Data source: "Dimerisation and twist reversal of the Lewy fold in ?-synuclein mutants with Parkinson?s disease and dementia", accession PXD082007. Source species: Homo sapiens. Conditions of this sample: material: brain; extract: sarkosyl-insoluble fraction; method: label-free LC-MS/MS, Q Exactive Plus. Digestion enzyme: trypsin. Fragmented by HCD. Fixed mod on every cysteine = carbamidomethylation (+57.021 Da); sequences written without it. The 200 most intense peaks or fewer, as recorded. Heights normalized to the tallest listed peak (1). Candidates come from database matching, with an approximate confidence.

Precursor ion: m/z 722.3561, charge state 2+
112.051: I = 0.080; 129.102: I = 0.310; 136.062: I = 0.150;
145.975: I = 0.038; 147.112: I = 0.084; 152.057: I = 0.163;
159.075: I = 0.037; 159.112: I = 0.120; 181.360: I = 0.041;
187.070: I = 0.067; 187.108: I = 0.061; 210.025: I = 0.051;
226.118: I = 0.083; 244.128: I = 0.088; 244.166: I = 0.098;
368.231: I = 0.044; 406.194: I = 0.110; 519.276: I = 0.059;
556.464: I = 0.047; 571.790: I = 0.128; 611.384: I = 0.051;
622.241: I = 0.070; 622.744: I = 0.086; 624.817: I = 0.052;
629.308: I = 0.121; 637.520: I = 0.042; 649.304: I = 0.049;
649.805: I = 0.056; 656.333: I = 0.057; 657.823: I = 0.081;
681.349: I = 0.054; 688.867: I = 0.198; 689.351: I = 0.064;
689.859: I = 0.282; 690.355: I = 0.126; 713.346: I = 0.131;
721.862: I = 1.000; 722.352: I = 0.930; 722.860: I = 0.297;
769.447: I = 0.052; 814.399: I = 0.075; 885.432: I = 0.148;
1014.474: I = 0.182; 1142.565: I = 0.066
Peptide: SVDKEASAHISGDK
Conf.: near certain, 99%
Modified residues: none
Theoretical neutral mass: 1442.7001 Da
Mass error: -1.7 ppm
Share of listed intensity explained: 50%
Cleavages seen: 9 of 13
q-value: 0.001
Species: Homo sapiens
Peptide ends: one end was not made by the enzyme
Stretches of unproven order: S1-V2, S7-A8, S11-D13
Identified fragments: precursor(2+) 722.352; y(1)-18 129.102; precursor(2+)+i 722.860; y(10) 1014.474; y(9) 885.432; precursor-18(2+) 713.346; y(11)(2+) 571.790; y(12)(2+) 629.308; a(2) 159.112; y(4) 406.194; y(2)-18 244.128; y(1) 147.112; y(8) 814.399; y(11) 1142.565; b(2) 187.108; y(5) 519.276; y(6) 656.333; b(13)(2+)+i 649.805; b(13)(2+) 649.304